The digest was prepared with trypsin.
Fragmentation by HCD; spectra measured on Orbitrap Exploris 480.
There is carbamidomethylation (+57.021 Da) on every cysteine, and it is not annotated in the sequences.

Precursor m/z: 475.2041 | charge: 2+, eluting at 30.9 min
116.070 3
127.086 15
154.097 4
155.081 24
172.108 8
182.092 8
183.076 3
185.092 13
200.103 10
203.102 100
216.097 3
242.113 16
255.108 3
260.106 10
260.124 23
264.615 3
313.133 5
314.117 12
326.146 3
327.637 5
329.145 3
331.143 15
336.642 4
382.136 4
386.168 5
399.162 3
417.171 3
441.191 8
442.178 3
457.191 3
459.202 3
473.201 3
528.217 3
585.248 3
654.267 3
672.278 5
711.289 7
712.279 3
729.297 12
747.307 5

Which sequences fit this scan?
QAMQSGSGPS
P(correct): 0.99

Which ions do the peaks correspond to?
127.09 int. GP-CO | 155.08 int. GP | 172.11 a2+ | 182.09 b2-H2O+ | 183.08 b2-NH3+ | 185.09 y2-H2O+ | 200.10 b2+ | 203.10 y2+ | 216.10 int. QS | 242.11 y3-H2O+ | 260.11 int. MQ | 260.12 y3+ | 313.13 b3-H2O+ | 314.12 b3-NH3+ | 329.15 y4-H2O+ | 331.14 b3+ | 386.17 y5-H2O+ | 441.19 b4-H2O+ | 442.18 b4-NH3+ | 459.20 b4+ | 473.20 y6-H2O+ | 528.22 b5-H2O+ | 585.25 b6-H2O+ | 672.28 b7-H2O+ | 729.30 b8-H2O+ | 747.31 b8+

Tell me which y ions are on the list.
y2 and y3.

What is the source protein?
Napin (NAP1, P17333, Brassica napus), residues 67 to 76 (not unique: other genes encoding it, 16).